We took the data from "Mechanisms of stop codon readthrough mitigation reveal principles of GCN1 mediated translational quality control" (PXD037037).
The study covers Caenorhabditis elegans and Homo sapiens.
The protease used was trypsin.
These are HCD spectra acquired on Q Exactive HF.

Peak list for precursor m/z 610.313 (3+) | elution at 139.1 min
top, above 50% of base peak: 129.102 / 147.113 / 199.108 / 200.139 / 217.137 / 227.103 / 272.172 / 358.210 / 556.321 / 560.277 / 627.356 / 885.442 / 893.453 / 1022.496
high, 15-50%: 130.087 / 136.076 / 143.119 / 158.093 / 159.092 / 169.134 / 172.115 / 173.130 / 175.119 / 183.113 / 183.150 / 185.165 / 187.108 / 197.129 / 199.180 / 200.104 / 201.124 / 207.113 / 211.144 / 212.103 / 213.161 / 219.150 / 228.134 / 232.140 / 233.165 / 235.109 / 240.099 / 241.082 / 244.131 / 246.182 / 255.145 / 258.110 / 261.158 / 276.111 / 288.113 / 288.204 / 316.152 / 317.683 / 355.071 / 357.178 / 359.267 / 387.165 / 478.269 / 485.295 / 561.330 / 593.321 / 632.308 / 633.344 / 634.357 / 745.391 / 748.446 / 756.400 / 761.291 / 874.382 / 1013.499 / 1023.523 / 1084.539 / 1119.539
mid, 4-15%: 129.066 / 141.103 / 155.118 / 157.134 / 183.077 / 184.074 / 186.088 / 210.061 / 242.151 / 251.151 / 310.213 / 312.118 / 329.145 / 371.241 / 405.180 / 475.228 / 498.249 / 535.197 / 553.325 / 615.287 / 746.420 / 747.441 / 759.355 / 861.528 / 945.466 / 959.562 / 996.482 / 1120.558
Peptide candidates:
1) NIEQFIAQEEAANVPR | 0.99
Modified residues: none
Calculated mass: 1827.9115 Da
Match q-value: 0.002
Measured neutral mass: 1827.917 Da
Order not shown by the fragments: N1-I2, Q4-F5, A12-N13
Peaks accounted for: {"158.093": "y1-NH3", "175.119": "y1", "200.139": "a2", "228.134": "b2", "255.145": "y2-NH3", "272.172": "y2", "329.145": "int. AQE", "357.178": "b3", "371.241": "y3", "387.165": "int. EQF-H2O", "405.180": "int. EQF", "498.249": "y9-H2O(2+)", "556.321": "y5", "627.356": "y6", "632.308": "b5", "745.391": "b6", "756.400": "y7", "885.442": "y8", "996.482": "y9-NH3", "1013.499": "y9", "1084.539": "y10"}